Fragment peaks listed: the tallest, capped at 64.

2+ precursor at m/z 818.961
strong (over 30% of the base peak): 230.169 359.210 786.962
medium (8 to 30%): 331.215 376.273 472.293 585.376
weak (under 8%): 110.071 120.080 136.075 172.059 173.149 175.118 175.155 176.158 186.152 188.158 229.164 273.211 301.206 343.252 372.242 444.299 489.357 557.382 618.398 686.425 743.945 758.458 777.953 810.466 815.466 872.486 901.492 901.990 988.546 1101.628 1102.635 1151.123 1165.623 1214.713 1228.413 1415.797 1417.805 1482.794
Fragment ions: 230.169 [tag ion] | 331.215 [a1] | 359.210 [b1] | 376.273 [y1] | 444.299 [a2] | 472.293 [b2] | 489.357 [y2] | 557.382 [a3] | 585.376 [b3] | 618.398 [y3] | 686.425 [b4] | 758.458 [y5-CH4SO] | 786.962 [parent-CH4SO++] | 815.466 [b5] | 872.486 [b6] | 988.546 [y7-CH4SO] | 1101.628 [y8-CH4SO] | 1102.635 [y8-CH4SO isotope] | 1165.623 [y8] | 1214.713 [y9-CH4SO]
Best hit: (tmt)-ELITEGM(ox)EIK(tmt)
Reliability: 0.99
Mods: a TMT 6/10/11-plex tag on the N-terminus, oxidation on M7 and a TMT 6/10/11-plex tag on K10
Elemental formula: C66[13C]8H127N13[15N]2O23S
Backbone bonds with an ion: 9 of 9
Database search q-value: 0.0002
Protein match: Serine/threonine-protein kinase 3 (Stk3, O54748)
Protein positions: 289-298
Measured neutral mass: 1635.907 Da

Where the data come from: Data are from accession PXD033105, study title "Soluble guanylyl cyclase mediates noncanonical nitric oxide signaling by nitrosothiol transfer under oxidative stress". The study covers Mus musculus and Rattus norvegicus. The peptides result from digestion with trypsin. Mass spectrometer: Q Exactive HF.